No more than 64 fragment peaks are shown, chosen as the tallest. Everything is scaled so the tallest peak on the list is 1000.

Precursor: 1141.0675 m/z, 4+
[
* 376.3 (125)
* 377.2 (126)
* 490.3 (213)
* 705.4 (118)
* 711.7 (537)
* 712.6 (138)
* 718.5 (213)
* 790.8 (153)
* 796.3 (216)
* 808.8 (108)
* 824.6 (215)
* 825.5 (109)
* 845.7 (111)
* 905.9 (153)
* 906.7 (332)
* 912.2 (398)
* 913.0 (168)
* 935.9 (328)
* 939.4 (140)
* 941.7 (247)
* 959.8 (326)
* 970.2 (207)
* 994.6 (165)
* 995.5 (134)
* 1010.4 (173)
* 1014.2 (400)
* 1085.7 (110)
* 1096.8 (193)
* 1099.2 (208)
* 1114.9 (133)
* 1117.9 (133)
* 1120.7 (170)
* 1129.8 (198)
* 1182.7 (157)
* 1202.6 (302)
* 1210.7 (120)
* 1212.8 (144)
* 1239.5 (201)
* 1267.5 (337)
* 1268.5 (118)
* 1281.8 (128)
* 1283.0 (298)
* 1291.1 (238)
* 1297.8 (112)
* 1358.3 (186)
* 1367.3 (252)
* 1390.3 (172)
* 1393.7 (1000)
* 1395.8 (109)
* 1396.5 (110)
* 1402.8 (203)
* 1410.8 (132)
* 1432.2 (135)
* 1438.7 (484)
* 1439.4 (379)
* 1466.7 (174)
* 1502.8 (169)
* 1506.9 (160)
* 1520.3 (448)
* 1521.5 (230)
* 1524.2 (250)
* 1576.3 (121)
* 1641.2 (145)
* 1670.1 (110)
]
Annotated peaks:
376.3 y1
490.3 y2
718.5 y4
994.6 y6
1283.0 y8
1410.8 y9
711.7 b8++
824.6 b10++
941.7 b12++
970.2 b13++
1202.6 b17++
1267.5 b18++
1402.8 b21++
1438.7 b22++
1506.9 y10-NH3
1670.1 y11-NH3
1367.3 b20++ or y22-H2O++
995.5 y6 isotope
Best match: [TMT6plex]-K[TMT6plex]SPLTIC[Carbamidomethyl]YPEYAGSNTYEEAAAYIQC[Carbamidomethyl]QFEDLNK[TMT6plex], 0.99
Chemical formula: C195[13C]12H313N44[15N]3O64S2; Monoisotopic mass: 4560.2438 Da; Mass error: -0.6 ppm; Intensity explained: 31%; Bonds covered: 14 of 32; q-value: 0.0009; Residues the ladder does not order: K1-Y8, P9-E10, Y11-A12, S14-Y17, E19-A21, Y23-I24, C26-Q27, F28-E29, D30-L31

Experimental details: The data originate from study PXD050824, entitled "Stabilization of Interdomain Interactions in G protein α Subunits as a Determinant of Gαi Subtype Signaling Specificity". The biological material was derived from Homo sapiens. Enzyme: trypsin. Instrument and fragmentation method: Orbitrap Fusion, CID. Fragment tolerance: 0.5 m/z.